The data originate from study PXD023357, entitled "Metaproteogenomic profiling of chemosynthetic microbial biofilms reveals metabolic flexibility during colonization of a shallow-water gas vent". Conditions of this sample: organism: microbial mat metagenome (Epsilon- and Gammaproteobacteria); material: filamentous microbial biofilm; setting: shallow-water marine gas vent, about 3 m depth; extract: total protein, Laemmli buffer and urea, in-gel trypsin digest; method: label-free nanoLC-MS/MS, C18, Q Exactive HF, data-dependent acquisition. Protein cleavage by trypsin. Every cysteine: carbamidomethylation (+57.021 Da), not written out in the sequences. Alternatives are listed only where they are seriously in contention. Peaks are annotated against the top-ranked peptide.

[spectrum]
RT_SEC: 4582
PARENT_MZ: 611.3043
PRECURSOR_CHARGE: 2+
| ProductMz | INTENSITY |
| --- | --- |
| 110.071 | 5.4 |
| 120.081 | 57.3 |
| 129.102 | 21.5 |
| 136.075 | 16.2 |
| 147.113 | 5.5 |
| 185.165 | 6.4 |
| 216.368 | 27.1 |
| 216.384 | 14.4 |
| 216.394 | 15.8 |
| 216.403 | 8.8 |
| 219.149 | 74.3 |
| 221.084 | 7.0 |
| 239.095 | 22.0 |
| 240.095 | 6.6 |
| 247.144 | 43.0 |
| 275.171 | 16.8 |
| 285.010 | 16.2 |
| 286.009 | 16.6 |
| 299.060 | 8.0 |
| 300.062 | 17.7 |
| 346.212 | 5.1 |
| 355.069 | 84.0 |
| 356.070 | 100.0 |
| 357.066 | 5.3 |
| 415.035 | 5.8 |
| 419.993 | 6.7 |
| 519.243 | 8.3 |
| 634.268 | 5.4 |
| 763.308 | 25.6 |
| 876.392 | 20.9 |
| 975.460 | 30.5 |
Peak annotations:
| m/z | ion |
|---|---|
| 120.081 | immonium F |
| 129.102 | y1-H2O |
| 147.113 | y1 |
| 219.149 | a2 |
| 247.144 | b2 |
| 275.171 | y3 |
| 346.212 | b3 |
| 519.243 | y5 |
| 634.268 | y6 |
| 763.308 | y7 |
| 876.392 | y8 |
| 975.460 | y9 |
Proposed sequence: FVVLEDEDGAK - 0.99
Formula: C54H84N12O20; Intensity explained: 45%; Observed mass: 1220.594 Da